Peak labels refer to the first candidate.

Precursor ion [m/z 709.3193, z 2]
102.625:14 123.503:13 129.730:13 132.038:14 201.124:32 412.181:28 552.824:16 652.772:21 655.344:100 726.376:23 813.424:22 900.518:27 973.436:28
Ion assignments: {"y6": 655.344, "y7": 726.376, "y8": 813.424, "y9": 973.436, "a2": 201.124, "int(PGEQ)": 412.181}
Sequence: VESEC[Carbamidomethyl]SAPGEQPK - probable
Formula: C57H92N16O24S
Calculated monoisotopic mass: 1416.6191 Da
Mass error: +3.5 ppm
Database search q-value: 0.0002
Measured neutral mass: 1416.624 Da
Order not shown by the fragments: V1-E4, P8-K13

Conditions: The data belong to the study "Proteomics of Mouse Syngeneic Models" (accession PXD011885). organism=Mus musculus. Experimental condition: strain: F9; tumor type: teratocarcinoma; extract: membrane-enriched fraction. Proteolysis was carried out with trypsin. Spectra from Q Exactive, fragmentation method HCD.